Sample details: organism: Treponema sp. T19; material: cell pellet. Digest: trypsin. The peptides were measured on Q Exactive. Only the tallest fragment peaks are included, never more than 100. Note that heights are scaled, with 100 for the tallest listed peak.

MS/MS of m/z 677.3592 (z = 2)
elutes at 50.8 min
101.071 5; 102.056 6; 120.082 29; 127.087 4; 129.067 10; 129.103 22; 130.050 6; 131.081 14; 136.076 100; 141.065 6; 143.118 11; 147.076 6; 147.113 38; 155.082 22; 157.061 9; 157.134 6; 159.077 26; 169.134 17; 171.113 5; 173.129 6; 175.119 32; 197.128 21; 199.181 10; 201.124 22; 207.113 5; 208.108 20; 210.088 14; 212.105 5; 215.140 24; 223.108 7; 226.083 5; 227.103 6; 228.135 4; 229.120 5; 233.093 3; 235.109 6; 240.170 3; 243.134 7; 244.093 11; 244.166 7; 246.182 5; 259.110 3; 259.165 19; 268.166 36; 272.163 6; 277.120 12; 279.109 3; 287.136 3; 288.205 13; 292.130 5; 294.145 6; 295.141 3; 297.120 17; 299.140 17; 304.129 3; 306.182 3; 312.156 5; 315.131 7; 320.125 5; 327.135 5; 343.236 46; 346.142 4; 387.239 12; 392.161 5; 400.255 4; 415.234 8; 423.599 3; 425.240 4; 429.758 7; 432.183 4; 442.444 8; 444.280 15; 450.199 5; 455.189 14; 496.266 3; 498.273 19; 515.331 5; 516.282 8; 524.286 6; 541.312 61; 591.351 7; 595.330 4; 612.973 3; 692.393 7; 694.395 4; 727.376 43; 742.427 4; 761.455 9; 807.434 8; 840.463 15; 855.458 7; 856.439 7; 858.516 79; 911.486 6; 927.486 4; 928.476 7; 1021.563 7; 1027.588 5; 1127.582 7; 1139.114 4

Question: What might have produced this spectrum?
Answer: ASSSYPGLFTPVK
Posterior probability: 99%
Also possible: nothing close

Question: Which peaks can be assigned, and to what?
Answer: 120.082 (F immonium); 129.103 (y1-H2O); 131.081 (a2); 136.076 (Y immonium); 141.065 (b2-H2O); 147.113 (y1); 159.077 (b2); 246.182 (y2); 268.166 (int PGL); 315.131 (b4-H2O); 343.236 (y3); 415.234 (int PGLF); 429.758 (y8(2+)); 444.280 (y4); 516.282 (int PGLFT); 591.351 (y5); 761.455 (y7); 858.516 (y8); 1021.563 (y9)

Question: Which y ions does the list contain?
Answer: y1, y2, y3, y4, y5, y7, y8 and y9.